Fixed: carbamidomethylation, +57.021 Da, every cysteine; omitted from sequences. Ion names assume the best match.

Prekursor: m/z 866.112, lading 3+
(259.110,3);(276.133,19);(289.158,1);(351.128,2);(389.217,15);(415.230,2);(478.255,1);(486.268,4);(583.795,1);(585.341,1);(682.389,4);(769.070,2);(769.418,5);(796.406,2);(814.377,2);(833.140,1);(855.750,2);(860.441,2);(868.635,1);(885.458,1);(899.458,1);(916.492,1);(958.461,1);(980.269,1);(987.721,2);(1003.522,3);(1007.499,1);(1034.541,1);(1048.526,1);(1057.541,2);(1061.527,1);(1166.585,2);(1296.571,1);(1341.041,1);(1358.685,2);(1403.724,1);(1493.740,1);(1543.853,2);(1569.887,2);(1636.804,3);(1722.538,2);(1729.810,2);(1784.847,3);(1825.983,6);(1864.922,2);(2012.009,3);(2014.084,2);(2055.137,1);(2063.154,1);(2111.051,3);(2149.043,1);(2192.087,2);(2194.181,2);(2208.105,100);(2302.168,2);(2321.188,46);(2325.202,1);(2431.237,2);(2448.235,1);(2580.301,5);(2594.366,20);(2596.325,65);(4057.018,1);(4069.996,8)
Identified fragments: 2208.11 (y20), 2596.33 (p), 2321.19 (y21), 276.13 (b2), 389.22 (b3), 769.42 (y8), 682.39 (y7), 486.27 (b4), 1636.80 (y15), 259.11 (b2-NH3), 1003.52 (y10), 2111.05 (b18), 2012.01 (b17), 2431.24 (y22-H2O), 1166.59 (y11), 1864.92 (y17), 860.44 (p-NH3 3+), 415.23 (y4), 585.34 (b5), 899.46 (y9-NH3), 583.80 (y11 2+), 916.49 (y9)
Candidate: FQLPVFLDSHFVYSFSPVAGPNK
Est. probability: 0.99
Formula: C126H178N28O32 | Calculated mass: 2595.3162 Da | Bond coverage: 14 of 22 | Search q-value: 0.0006 | From protein: M-phase phosphoprotein 8 (Mphosph8, Q3TYA6) | Protein positions: 811-833 | Precursor neutral mass: 2595.314 Da | Order taken from the database: F1-Q2, L7-D8, S9-V12, G20-K23

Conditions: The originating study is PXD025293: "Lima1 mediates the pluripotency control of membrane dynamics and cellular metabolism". Derived from Mus musculus. Digestion of the proteins employed trypsin. The mass spectrometer used for acquisition was timsTOF Pro. Fragment peaks have been charge-reduced to 1+ wherever their charge could be determined.